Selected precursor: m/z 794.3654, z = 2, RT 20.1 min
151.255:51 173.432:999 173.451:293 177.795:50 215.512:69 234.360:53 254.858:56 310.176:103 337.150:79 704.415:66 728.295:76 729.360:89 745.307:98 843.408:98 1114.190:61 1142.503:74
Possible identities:
1) [-17.0265]-QFENKDNPNAHYK: very likely
PTMs: cyclisation to pyroglutamate on the N-terminus
Molecular formula: C70H98N20O23
Calculated mass: 1586.7114 Da
Error: +3.1 ppm
Share of listed intensity explained: 20%
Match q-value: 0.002
Protein match: Cysteine synthase (cysK, Q186F0)
Protein's organism: Clostridioides difficile
Ions assigned: y2+ 310.176; b6-NH3+ 728.295; y6+ 729.360; b6+ 745.307; y7+ 843.408

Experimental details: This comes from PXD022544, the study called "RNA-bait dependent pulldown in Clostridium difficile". organism=Clostridioides difficile 630. Sample details: strain: 630; material: cell lysate; extract: RNA-bait pull-down eluate (streptavidin beads). Digestion enzyme: trypsin. Fragment spectra were generated by HCD and measured on Orbitrap Fusion.